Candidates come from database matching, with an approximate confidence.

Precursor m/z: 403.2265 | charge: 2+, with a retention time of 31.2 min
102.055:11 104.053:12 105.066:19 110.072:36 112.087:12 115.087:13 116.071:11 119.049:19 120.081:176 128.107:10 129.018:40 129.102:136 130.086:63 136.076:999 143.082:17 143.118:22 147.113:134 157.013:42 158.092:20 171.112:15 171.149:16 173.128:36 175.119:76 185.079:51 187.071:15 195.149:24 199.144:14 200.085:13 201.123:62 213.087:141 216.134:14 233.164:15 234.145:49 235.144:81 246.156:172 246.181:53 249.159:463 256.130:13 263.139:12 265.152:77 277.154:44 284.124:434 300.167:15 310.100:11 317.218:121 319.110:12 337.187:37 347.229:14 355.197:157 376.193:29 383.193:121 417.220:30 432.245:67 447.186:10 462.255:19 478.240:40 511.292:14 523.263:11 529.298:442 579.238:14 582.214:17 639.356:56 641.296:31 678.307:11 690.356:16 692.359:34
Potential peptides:
  LYPDAVK 0.99
Calculated monoisotopic mass: 804.4382 Da
Precursor mass error: +0.4 ppm
Bond coverage: 6 of 6
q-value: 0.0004
Protein match: Aluminum tubes, isoform G (alt, Q960Y8)
Protein positions: 720-726
Organism: Drosophila melanogaster
Labelled peaks: y1 = 147.11; y2 = 246.18; y3 = 317.22; y4 = 432.25; y5 = 529.30; y5++ = 265.15; y6 = 692.36; b2 = 277.15; y1-H2O = 129.10; y1-NH3 = 130.09; y5-H2O = 511.29; a2 = 249.16; int. AV-CO = 143.12; int. AV = 171.11; int. DA = 187.07; int. PD = 213.09; int. PDA = 284.12; int. PDAV = 383.19; int. YPDA = 447.19; imm(Y) = 136.08

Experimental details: The analysed material came from Drosophila melanogaster. Peptides were generated by digestion with trypsin. MS instrument: Q Exactive | fragmentation: HCD.